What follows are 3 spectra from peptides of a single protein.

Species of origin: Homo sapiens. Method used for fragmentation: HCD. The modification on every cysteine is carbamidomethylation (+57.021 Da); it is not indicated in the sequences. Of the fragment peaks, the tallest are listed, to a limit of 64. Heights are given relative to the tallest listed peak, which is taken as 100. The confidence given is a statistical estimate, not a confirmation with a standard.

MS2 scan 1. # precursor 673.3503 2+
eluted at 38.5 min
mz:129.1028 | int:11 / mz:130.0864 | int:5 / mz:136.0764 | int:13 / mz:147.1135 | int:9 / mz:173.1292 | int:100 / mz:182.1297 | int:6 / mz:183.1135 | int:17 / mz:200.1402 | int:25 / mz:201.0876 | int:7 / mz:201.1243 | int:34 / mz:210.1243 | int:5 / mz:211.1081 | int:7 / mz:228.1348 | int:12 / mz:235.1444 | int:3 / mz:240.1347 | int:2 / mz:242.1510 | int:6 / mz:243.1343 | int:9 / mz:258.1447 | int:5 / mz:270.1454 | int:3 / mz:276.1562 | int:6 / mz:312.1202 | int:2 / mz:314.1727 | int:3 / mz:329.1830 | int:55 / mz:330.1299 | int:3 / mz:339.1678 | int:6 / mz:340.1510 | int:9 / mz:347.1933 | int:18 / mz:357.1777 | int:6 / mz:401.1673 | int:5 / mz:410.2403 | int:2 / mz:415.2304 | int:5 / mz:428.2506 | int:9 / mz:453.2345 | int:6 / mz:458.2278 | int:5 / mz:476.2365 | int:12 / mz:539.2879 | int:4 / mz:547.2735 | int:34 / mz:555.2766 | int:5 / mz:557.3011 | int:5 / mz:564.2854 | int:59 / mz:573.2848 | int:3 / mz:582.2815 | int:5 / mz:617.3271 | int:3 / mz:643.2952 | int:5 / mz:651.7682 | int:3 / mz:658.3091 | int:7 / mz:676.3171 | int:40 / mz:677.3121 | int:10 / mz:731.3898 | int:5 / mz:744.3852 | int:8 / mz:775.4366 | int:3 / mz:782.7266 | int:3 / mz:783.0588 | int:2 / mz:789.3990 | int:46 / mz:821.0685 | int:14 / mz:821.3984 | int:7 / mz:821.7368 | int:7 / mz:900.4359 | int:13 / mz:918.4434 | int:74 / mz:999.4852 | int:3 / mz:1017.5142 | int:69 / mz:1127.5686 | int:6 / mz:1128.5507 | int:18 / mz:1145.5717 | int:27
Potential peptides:
1) SIQVELEAEAEK (99%)
Identified fragments:
y1 147.1135
y2 276.1562
y3 347.1933
y4 476.2365
y5 547.2735
y6 676.3171
y7 789.3990
y8 918.4434
y9 1017.5142
y10 1145.5717
y10 2+ 573.2848
b2 201.1243
b3 329.1830
b4 428.2506
y1-H2O 129.1028
y1-NH3 130.0864
y2-H2O 258.1447
y4-H2O 458.2278
y6-H2O 658.3091
y8-H2O 900.4359
y10-H2O 1127.5686
y10-NH3 1128.5507
y10-H2O 2+ 564.2854
b2-H2O 183.1135
b4-H2O 410.2403
b5-H2O 539.2879
a2 173.1292
internal QV-CO 200.1402
internal EA 201.0876
internal QV 228.1348
internal IQ 242.1510
internal EL 243.1343
internal EAE-H2O 312.1202
internal LEA 314.1727
internal EAE 330.1299
internal QVE-H2O 339.1678
internal QVE 357.1777
internal EAEA 401.1673

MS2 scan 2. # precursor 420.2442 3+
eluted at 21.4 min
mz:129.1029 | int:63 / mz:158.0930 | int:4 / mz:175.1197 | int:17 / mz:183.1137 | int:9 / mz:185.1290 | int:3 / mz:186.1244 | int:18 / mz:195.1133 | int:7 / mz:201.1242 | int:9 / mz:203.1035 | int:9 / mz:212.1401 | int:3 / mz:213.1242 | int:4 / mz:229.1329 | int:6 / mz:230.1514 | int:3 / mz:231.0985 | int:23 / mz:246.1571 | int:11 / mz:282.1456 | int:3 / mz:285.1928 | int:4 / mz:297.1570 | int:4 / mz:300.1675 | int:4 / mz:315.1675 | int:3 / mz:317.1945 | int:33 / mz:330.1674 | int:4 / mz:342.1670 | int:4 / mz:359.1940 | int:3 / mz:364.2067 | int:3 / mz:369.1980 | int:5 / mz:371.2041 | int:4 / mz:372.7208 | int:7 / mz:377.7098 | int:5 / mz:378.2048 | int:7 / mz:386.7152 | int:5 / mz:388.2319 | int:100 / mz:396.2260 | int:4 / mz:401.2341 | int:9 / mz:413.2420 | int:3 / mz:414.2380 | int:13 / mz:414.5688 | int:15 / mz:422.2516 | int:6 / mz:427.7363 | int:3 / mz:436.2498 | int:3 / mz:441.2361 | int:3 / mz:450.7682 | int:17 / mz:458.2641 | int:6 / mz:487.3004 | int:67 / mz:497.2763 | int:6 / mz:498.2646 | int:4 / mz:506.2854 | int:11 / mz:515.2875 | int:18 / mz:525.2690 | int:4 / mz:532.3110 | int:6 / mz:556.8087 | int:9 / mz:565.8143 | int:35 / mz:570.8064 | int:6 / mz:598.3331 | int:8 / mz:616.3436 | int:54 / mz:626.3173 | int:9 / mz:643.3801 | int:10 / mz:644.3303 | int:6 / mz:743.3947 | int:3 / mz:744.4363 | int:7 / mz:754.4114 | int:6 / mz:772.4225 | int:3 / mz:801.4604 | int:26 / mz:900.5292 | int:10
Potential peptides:
1) KTEVGKEVAAAR (99%)
Identified fragments:
y1 175.1197
y2 246.1571
y3 317.1945
y4 388.2319
y5 487.3004
y6 616.3436
y7 744.4363
y7 2+ 372.7208
y8 801.4604
y8 2+ 401.2341
y9 900.5292
y9 2+ 450.7682
y11 2+ 565.8143
b2 230.1514
b3 359.1940
b4 458.2641
b5 515.2875
b6 643.3801
b7 772.4225
b7 2+ 386.7152
b8 2+ 436.2498
y1-NH3 158.0930
y2-NH3 229.1329
y3-NH3 300.1675
y4-NH3 371.2041
y6-H2O 598.3331
y7-NH3 2+ 364.2067
y10-H2O 2+ 506.2854
y11-H2O 2+ 556.8087
b2-H2O 212.1401
b2-NH3 213.1242
b3-NH3 342.1670
b4-NH3 441.2361
b5-H2O 497.2763
b7-H2O 754.4114
b7-H2O 2+ 377.7098
b7-NH3 2+ 378.2048
b8-NH3 2+ 427.7363
precursor-H2O 3+ 414.2380
precursor-NH3 3+ 414.5688
internal GK 186.1244
internal TE-CO 203.1035
internal TE 231.0985
internal VGK 285.1928
internal GKE-H2O 297.1570
internal GKE 315.1675
internal TEV 330.1674

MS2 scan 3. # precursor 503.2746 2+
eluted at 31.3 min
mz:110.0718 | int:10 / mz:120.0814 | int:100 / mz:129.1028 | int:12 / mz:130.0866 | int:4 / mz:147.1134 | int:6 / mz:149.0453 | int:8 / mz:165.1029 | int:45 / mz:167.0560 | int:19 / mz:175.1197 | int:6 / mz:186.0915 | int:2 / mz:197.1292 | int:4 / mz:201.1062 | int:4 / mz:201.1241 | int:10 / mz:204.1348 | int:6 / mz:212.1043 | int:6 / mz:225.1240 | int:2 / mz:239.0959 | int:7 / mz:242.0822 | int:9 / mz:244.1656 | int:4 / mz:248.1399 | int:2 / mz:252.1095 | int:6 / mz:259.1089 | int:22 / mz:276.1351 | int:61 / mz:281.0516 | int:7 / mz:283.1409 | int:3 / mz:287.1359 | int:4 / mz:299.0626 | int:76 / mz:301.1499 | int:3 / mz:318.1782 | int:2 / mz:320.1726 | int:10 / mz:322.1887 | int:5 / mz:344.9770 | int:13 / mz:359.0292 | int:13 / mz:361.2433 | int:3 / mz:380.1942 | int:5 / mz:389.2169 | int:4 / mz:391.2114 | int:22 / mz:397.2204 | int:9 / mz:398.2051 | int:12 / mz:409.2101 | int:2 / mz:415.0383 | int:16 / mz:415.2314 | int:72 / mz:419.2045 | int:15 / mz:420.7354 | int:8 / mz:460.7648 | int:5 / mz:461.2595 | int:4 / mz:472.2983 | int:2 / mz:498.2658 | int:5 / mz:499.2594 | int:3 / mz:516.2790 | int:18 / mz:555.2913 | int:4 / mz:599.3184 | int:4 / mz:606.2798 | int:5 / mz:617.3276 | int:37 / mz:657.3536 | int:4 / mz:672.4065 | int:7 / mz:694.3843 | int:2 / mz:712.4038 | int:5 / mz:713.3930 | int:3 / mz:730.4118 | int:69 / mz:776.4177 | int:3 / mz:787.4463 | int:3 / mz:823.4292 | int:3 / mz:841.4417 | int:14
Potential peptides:
1) FQITTPNGK (99%)
Identified fragments:
y1 147.1134
y2 204.1348
y3 318.1782
y4 415.2314
y5 516.2790
y6 617.3276
y7 730.4118
b2 276.1351
b3 389.2169
y1-H2O 129.1028
y1-NH3 130.0866
y3-NH3 301.1499
y4-H2O 397.2204
y4-NH3 398.2051
y5-H2O 498.2658
y6-H2O 599.3184
y7-H2O 712.4038
y8-NH3 841.4417
y8-H2O 2+ 420.7354
b2-NH3 259.1089
a2 248.1399
internal PN 212.1043
imm(F) 120.0814

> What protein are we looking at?
DCC-interacting protein 13-beta (APPL2, Q8NEU8).

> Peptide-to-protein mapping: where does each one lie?
KTEVGKEVAAAR (160-171), SIQVELEAEAEK (235-246), FQITTPNGK (342-350).

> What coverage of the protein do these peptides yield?
Sequence coverage: 33/664 residues, 5%.